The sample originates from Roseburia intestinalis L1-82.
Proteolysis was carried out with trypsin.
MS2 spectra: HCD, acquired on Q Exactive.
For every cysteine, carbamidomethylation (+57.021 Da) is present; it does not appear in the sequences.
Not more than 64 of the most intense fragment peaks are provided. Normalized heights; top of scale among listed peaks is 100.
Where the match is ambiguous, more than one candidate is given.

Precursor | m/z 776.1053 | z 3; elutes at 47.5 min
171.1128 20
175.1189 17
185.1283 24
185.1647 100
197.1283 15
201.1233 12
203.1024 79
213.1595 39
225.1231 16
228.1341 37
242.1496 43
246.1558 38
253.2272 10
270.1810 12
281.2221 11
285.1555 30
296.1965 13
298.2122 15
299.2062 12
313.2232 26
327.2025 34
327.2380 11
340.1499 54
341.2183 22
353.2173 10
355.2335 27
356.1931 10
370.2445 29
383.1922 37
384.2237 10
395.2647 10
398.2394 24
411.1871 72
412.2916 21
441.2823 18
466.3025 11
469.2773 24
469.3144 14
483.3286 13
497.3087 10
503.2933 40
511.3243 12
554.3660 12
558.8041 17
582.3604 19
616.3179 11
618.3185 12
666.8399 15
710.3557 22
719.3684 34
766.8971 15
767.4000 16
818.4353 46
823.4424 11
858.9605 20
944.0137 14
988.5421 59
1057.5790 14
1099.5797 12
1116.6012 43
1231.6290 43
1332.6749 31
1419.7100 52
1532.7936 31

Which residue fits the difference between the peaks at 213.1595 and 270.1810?
The gap is 57.0215, which matches glycine (G), residue mass 57.0215.

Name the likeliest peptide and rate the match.
VLGGLGIAILSTN(deam)QGIVTDKEAR [near certain, 99%]

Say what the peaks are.
  171.1128 internal-LG
  175.1189 y1
  185.1283 internal-IA
  185.1647 a2
  201.1233 internal-LS
  213.1595 b2
  228.1341 internal-LGG
  242.1496 internal-GIA
  246.1558 y2
  270.1810 b3
  285.1555 internal-GGLG
  298.2122 internal-IAI
  299.2062 a4
  327.2025 b4
  341.2183 internal-LGGL
  355.2335 internal-LGIA
  398.2394 internal-QGIV
  469.3144 a6
  497.3087 b6
  503.2933 y4
  558.8041 y10^2+
  616.3179 y11^2+
  618.3185 y5
  666.8399 y12^2+
  710.3557 y13^2+
  719.3684 y6
  766.8971 y14^2+
  767.4000 y14^2+ M+1
  818.4353 y7
  823.4424 y15^2+
  858.9605 y16^2+
  944.0137 y18^2+
  988.5421 y9
  1057.5790 y21^2+
  1099.5797 y10-NH3
  1116.6012 y10
  1231.6290 y11
  1332.6749 y12
  1419.7100 y13
  1532.7936 y14